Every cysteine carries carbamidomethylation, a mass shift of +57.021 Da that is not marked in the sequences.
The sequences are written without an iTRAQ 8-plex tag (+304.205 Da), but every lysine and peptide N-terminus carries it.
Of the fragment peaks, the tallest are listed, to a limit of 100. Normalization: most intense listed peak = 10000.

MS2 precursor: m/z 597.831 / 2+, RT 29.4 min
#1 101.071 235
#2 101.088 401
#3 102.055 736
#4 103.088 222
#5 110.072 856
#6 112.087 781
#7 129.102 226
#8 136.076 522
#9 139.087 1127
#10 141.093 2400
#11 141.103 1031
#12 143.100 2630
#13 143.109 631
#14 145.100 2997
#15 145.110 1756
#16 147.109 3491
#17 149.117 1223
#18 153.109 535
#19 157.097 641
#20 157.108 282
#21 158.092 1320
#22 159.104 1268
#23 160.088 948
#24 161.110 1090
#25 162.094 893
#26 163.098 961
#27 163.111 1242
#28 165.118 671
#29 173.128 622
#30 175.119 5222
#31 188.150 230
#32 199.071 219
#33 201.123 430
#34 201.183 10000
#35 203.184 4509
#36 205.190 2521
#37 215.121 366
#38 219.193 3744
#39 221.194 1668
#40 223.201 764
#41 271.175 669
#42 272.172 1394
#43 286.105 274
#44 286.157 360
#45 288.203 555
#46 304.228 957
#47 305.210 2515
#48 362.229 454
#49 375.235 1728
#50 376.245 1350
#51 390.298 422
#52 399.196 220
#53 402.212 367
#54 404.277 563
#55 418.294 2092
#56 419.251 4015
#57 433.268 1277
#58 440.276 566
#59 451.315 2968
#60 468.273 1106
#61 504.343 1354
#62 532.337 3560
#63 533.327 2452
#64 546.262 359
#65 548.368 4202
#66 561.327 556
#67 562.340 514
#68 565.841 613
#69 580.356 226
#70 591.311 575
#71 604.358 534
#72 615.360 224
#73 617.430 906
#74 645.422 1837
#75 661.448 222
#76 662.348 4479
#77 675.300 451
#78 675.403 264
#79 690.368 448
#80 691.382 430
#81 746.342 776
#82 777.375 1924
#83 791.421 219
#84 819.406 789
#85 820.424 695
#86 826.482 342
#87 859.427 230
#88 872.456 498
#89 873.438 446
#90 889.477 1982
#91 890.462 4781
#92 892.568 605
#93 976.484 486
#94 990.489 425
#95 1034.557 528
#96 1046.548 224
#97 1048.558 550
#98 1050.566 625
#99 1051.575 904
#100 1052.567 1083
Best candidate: LDASESLR, confident
PTMs: only the fixed ones
Matched intensity: 20%
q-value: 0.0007
Protein match: Clathrin heavy chain 1 (CLTC, Q00610)
Protein positions: 1613-1620
Order taken from the database: none
Interpreted peaks: 175.12 y1, 662.35 y6, 533.33 b2, 418.29 b1, 777.38 y7, 375.24 y3, 158.09 y1-NH3, 112.09 immonium R-NH3, 102.06 immonium E, 820.42 b5, 271.18 y2-NH3, 591.31 y5, 288.20 y2, 604.36 b3, 691.38 b4, 390.30 a1, 157.11 y1-H2O

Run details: The sample originates from Homo sapiens. Recorded for this sample: material: uterosacral ligament connective tissue. Enzymatic digestion was performed using trypsin. The instrument in this experiment was Q Exactive.